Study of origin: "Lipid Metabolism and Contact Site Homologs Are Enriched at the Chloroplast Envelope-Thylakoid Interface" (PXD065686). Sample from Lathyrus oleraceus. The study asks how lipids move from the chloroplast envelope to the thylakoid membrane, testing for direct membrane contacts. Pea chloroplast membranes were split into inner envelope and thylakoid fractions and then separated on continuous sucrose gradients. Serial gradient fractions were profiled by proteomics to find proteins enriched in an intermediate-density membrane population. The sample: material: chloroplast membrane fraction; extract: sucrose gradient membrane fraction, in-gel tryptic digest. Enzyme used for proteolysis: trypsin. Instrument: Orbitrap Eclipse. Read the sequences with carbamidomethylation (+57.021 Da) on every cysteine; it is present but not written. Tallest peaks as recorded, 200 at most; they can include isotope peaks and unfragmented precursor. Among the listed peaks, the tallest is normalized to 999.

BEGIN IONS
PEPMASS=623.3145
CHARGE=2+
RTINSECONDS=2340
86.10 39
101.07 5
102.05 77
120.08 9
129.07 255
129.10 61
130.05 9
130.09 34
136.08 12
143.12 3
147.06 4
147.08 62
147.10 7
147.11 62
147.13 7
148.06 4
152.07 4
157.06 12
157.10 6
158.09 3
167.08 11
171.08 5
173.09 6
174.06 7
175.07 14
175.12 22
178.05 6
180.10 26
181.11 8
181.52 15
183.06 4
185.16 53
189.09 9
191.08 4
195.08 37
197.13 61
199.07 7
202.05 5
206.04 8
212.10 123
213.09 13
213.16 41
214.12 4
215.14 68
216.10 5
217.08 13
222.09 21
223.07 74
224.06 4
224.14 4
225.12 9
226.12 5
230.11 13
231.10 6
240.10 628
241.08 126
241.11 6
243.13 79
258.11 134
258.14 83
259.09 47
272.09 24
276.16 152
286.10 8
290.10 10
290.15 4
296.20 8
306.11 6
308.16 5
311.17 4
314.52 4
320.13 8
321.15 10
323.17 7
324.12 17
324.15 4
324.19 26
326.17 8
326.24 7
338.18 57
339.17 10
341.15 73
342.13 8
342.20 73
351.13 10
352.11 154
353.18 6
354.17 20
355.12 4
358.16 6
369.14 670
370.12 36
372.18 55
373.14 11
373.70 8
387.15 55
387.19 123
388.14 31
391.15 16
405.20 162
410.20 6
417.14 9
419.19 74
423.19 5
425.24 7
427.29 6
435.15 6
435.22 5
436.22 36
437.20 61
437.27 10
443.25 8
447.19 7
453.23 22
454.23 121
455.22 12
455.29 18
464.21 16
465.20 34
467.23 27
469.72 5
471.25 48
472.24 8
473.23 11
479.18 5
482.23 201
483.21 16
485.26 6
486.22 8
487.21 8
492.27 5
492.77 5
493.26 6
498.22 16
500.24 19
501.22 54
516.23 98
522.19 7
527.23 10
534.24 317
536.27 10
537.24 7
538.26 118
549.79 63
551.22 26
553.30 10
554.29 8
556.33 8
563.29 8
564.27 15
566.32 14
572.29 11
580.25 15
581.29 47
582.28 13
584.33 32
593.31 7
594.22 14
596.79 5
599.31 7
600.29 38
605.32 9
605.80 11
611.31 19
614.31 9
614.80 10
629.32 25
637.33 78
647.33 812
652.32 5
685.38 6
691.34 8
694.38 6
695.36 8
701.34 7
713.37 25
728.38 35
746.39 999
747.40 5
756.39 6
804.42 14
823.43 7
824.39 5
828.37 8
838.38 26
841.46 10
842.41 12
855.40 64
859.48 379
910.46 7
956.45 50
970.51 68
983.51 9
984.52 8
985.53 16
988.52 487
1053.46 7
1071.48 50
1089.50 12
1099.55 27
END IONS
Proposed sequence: EQEIVLEEEK
Estimated confidence: 99%
Matched intensity: 71% | Cleavages seen: 8 of 9 | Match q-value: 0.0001
Fragment annotation:
86.10  imm(L/I)
101.07  imm(Q)
102.05  a1
129.10  y1-H2O
130.09  y1-NH3
147.11  y1
185.16  IV-CO internal
213.16  IV internal
215.14  EI-CO internal
225.12  EI-H2O internal
230.11  a2
231.10  EE-CO internal
240.10  b2-H2O
241.08  b2-NH3
243.13  EI internal
258.11  b2
258.14  y2-H2O
259.09  EE internal
276.16  y2
324.19  EIV-H2O internal
326.24  IVL internal
342.20  EIV internal
354.17  LEE-H2O internal
369.14  b3-H2O
370.12  b3-NH3
372.18  LEE internal
373.70  y6(2+)
387.15  b3
387.19  y3-H2O
388.14  EEE internal
405.20  y3
455.29  EIVL internal
471.25  VLEE internal
472.24  a4
482.23  b4-H2O
483.21  b4-NH3
500.24  b4
501.22  LEEE internal
516.23  y4-H2O
534.24  y4
549.79  y9-H2O(2+)
581.29  b5-H2O
582.28  b5-NH3
599.31  b5
614.31  prec-H2O(2+)
614.80  prec-NH3(2+)
629.32  y5-H2O
647.33  y5
694.38  b6-H2O
695.36  b6-NH3
728.38  y6-H2O
746.39  y6
747.40  y6 isotope
823.43  b7-H2O
841.46  y7-H2O
859.48  y7
970.51  y8-H2O
988.52  y8
1099.55  y9-NH3